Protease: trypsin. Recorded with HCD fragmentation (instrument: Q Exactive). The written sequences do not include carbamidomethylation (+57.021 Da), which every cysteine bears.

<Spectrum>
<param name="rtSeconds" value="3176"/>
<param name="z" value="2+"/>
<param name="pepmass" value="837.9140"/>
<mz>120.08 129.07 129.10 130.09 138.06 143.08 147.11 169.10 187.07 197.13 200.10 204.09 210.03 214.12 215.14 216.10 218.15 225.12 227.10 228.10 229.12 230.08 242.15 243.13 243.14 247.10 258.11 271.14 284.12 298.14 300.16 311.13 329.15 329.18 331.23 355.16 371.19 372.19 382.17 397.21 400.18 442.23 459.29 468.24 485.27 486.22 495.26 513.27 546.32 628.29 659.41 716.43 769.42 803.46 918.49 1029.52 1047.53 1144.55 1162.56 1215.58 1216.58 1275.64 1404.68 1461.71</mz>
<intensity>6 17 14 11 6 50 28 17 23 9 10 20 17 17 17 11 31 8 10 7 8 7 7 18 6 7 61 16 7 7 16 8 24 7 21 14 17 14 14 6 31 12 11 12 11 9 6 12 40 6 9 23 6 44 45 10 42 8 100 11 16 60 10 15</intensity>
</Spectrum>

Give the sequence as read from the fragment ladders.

Precursor m/z 837.9140, charge 2+, neutral mass 1673.813 Da.

The y ions, taken from the C-terminus, build up from water plus a proton (19.018):
y1 147.11: +128.09 = K
y2 218.15: +71.04 = A
y3 331.23: +113.08 = L/I
y4 459.29: +128.06 = Q
y5 546.32: +87.03 = S
y6 659.41: +113.09 = L/I
y7 716.43: +57.02 = G
y8 803.46: +87.03 = S
y9 918.49: +115.03 = D
y10 1047.53: +129.04 = E
y11 1162.56: +115.03 = D
y12 1275.64: +113.08 = L/I
y13 1404.68: +129.04 = E
y14 1461.71: +57.03 = G
Going from the last y ion to the whole peptide (MH+): 213.11 = a gap that may be G + R, or N + V (this step gives no order)

Starting from a proton (1.007), the b series reads from the N-terminus:
b2 143.08: +142.07 = maybe A + A
b3 214.12: +71.04 = A
b4 271.14: +57.02 = G
b5 400.18: +129.04 = E
b6 513.27: +113.09 = L/I
b7 628.29: +115.02 = D

Result: [gap 142.07]AGELDEDSGLSQLAK, incomplete where a mass is shown. L stands for leucine or isoleucine, which have the same mass.

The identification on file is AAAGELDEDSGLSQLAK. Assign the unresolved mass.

142.07: AA, 142.074 by calculation
Total: 1673.811 Da calculated, 1673.813 Da from the precursor.

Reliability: very high, 99%
Matched peaks:
y1 +K: 147.11
y2 +A: 218.15
y3 +L: 331.23
y4 +Q: 459.29
y5 +S: 546.32
y6 +L: 659.41
y7 +G: 716.43
y8 +S: 803.46
y9 +D: 918.49
y10 +E: 1047.53
y11 +D: 1162.56
y12 +L: 1275.64
y13 +E: 1404.68
y14 +G: 1461.71
b2 +AA: 143.08
b3 +A: 214.12
b4 +G: 271.14
b5 +E: 400.18
b6 +L: 513.27
b7 +D: 628.29
y1-H2O: 129.10
y1-NH3: 130.09
y10-H2O: 1029.52
y11-H2O: 1144.55
b5-H2O: 382.17
b6-H2O: 495.26
a4: 243.14
a5: 372.19
a6: 485.27
internal-AG: 129.07
internal-GE: 187.07
internal-AAG: 200.10
internal-EL-CO: 215.14
internal-SQ: 216.10
internal-EL-H2O: 225.12
internal-LD: 229.12
internal-QL: 242.15
internal-EL: 243.13
internal-AGE: 258.11
internal-GEL: 300.16
internal-AAGE: 329.15
internal-LSQ: 329.18
internal-AGEL: 371.19